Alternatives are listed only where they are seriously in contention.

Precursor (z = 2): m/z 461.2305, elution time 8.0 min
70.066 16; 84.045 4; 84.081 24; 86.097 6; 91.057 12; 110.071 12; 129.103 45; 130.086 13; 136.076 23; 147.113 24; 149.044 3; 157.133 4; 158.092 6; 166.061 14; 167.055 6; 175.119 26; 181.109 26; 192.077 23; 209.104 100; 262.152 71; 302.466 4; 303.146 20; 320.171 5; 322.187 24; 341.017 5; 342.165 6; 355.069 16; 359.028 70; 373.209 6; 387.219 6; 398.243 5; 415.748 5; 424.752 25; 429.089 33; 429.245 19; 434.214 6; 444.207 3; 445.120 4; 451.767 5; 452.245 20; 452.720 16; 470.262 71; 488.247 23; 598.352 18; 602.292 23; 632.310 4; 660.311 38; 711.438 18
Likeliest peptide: YRNPESR
Match confidence: probable, 95%
Chemical formula: C38H60N14O13; Mass error: +0.0 ppm; Intensity explained: 29%; Backbone bonds with an ion: 4 of 6; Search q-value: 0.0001; Measured neutral mass: 920.446 Da; Order not fixed by the main ion series: Y1-R2, P4-E5
Fragment matches: [(70.066, "imm P"), (84.045, "imm E-H2O"), (136.076, "imm Y"), (158.092, "y1-NH3"), (175.119, "y1"), (262.152, "y2"), (303.146, "b2-NH3"), (320.171, "b2"), (434.214, "b3"), (452.720, "precursor-NH3^2"), (488.247, "y4"), (602.292, "y5"), (660.311, "b5")]
Probably co-isolated: AHIKPPEK/2 at m/z 460.27, with y1 147.113, b2 209.104, b3 322.187, y3 373.209, y4 470.262, y5 598.352, y6 711.438

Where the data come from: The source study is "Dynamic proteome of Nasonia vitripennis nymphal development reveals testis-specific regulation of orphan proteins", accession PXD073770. Organism: Nasonia vitripennis. Cleaved with trypsin. For these measurements the instrument was Q Exactive HF.